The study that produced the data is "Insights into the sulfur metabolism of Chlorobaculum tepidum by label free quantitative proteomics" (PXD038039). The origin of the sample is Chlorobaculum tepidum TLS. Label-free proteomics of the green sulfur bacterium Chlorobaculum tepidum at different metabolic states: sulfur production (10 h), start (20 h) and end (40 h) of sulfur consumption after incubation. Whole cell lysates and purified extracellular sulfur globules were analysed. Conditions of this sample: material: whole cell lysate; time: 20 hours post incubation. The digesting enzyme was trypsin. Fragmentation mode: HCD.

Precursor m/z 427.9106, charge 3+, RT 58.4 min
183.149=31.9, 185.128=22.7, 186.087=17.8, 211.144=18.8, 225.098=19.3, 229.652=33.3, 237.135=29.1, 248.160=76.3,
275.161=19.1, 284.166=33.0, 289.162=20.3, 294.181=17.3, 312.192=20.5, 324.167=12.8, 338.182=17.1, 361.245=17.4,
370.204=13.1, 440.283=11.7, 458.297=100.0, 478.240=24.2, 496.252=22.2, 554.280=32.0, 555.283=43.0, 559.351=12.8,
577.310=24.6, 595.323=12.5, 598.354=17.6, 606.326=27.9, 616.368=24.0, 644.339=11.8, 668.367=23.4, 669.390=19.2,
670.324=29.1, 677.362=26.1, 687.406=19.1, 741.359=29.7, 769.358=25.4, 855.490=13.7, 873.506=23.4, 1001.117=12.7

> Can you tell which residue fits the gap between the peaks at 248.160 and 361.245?
gap=113.085; residue=leucine or isoleucine (L/I); residue mass=113.084

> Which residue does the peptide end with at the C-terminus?
Lysine, K.

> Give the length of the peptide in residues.
It contains 13 residues.

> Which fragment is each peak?
248.160 -> y2; 361.245 -> y3; 458.297 -> y4; 229.652 -> y4^2+; 559.351 -> y5; 616.368 -> y6; 687.406 -> y7; 873.506 -> y9; 496.252 -> b5; 595.323 -> b6; 440.283 -> y4-18; 598.354 -> y6-18; 669.390 -> y7-18; 855.490 -> y9-18; 478.240 -> b5-18; 577.310 -> b6-18; 289.162 -> b6-18^2+; 183.149 -> int(PI-28); 211.144 -> int(PI); 225.098 -> int(HS); 237.135 -> int(VH); 294.181 -> int(TPI-18); 312.192 -> int(TPI); 324.167 -> int(VHS); 338.182 -> int(TVH)

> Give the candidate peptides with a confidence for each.
ATVHSVAGTPITK (99%)